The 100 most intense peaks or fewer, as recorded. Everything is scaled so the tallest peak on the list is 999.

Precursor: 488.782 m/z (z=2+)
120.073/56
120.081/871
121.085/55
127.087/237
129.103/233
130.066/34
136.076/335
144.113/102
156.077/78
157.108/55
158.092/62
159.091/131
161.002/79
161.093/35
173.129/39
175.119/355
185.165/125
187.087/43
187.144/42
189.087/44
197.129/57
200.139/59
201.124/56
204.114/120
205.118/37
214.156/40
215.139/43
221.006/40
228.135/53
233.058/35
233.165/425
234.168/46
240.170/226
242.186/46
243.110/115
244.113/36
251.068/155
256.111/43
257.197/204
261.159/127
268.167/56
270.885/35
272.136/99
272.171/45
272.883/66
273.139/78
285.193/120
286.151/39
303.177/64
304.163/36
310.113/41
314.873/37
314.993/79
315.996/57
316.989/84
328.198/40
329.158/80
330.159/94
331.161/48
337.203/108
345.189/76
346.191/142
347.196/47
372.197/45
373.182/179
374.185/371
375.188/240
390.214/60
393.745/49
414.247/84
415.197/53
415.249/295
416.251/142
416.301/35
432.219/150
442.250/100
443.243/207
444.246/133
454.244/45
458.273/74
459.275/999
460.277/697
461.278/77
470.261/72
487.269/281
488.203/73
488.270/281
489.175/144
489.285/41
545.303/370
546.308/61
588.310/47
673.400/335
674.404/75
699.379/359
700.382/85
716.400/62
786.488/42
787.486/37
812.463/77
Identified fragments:
ion	m/z
y1	175.119
y2	304.163
y3	432.219
y4	545.303
y5	716.400
y6 2+	415.249
b2	261.159
b5	673.400
b5 2+	337.203
y1-H2O	157.108
y1-NH3	158.092
y2-H2O	286.151
y3-NH3	415.197
y5-NH3	699.379
y6-NH3	812.463
b3-H2O	414.247
b5-H2O 2+	328.198
a2	233.165
immonium F	120.081
immonium F isotope	121.085
a2 isotope	234.168
y4 isotope	546.308
b5 isotope	674.404
y5-NH3 isotope	700.382
ID: FLK[+43.0058]IQER
Estimated probability: 80%
Runners-up: [+43.0058]-FLKIQER (5%)
These differ only in where the modification sits.
Protein: Nucleolar complex protein 3 homolog (PTSG_05094, F2UAI3)
Residues: 390-396
Protein's organism: Salpingoeca rosetta

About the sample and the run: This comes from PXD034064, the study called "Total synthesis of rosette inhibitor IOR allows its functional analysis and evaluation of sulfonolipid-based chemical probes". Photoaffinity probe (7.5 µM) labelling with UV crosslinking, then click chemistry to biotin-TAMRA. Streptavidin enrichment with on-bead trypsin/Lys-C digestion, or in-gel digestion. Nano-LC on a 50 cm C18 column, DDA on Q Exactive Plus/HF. Digest: trypsin.